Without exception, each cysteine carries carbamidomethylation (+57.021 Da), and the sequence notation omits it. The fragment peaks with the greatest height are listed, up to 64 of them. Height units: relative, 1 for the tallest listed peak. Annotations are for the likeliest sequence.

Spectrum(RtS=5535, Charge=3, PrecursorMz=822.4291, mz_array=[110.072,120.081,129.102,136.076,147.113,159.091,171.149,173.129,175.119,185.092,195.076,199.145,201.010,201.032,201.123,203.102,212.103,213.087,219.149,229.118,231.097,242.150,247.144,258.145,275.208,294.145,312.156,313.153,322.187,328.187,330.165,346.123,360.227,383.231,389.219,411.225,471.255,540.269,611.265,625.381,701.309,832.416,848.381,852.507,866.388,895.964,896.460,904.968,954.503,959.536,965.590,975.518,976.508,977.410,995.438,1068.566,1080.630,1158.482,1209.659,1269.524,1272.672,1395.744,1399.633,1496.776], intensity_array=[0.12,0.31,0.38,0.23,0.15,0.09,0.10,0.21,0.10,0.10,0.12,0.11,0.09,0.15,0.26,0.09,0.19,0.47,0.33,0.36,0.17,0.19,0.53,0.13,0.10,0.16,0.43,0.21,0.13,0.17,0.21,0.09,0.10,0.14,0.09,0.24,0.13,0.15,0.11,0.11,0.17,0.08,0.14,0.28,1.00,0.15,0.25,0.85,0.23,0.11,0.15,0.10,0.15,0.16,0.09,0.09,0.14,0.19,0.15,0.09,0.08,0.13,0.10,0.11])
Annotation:
147.113	y1
275.208	y2
625.381	y5
852.507	y8
965.590	y9
1209.659	y11
1395.744	y12
1496.776	y13
904.968	y16^2+
954.503	y17^2+
1068.566	y19^2+
231.097	b2
330.165	b3
129.102	y1-H2O
895.964	y16-H2O^2+
896.460	y16-NH3^2+
213.087	b2-H2O
312.156	b3-H2O
411.225	b4-H2O
540.269	b5-H2O
203.102	a2
313.153	int(PNT)
328.187	int(VVE)
110.072	imm H
159.091	imm W
Sequence: ETVVEVPNTTWEDIGGLHNVKK (99%)
Modified residues: none; Formula: C109H173N29O36; Monoisotopic mass: 2464.2598 Da; Precursor mass error: +2.3 ppm; Explained intensity: 44%; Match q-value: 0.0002; From protein: vesicle-fusing ATPase (GEV33_014210, A0A8J6L4Z2); Position in protein: 516-537; Precursor neutral mass: 2464.265 Da

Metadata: Biological source: Tenebrio molitor. Sample conditions: material: ovary; time: 1 days post-eclosion. Digest: trypsin. MS instrument: Q Exactive HF | fragmentation: HCD.